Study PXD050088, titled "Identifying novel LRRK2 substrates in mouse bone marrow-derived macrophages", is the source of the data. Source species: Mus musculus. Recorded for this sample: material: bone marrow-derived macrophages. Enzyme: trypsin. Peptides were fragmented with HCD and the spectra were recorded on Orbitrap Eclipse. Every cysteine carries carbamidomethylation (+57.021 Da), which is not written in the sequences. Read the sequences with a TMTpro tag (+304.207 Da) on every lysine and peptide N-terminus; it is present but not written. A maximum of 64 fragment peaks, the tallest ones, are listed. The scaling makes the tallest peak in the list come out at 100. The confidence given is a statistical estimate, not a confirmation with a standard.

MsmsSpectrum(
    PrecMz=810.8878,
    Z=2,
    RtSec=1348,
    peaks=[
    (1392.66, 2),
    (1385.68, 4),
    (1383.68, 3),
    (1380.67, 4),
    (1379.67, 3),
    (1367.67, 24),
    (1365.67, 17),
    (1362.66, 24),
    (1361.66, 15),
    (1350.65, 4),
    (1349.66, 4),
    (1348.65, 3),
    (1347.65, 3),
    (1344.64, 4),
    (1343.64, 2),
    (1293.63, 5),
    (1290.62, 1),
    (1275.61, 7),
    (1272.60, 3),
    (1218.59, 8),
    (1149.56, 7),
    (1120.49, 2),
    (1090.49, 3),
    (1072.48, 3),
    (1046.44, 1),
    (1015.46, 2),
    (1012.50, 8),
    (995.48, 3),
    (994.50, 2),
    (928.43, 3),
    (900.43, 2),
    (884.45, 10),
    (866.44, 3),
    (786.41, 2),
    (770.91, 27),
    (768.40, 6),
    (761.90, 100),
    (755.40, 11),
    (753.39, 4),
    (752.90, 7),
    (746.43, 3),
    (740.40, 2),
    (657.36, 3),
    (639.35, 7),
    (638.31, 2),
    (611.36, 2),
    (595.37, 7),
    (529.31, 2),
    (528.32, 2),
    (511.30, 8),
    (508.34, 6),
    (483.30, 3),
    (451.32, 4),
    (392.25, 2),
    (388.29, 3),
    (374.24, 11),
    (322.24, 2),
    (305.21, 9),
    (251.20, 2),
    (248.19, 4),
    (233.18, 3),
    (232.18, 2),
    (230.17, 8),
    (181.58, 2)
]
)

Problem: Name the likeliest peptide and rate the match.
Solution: S(ph)HQECSGK
Probability correct: 0.99

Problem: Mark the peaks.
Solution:
761.90  p-H3PO4++
755.40  y4+
884.45  y5+
305.21  whole tag
1012.50  y6+
511.30  b2-H3PO4+
639.35  b3-H3PO4+
595.37  y3+
1149.56  y7+
768.40  b4-H3PO4+
508.34  y2+
451.32  y1+
995.48  y6-NH3+
928.43  b5-H3PO4+
866.44  y5-H2O+
1072.48  b7-H3PO4+
1015.46  b6-H3PO4+
994.50  y6-H2O+

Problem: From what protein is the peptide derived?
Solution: RAS guanyl-releasing protein 4 (Rasgrp4, Q8BTM9), residues 10 to 17.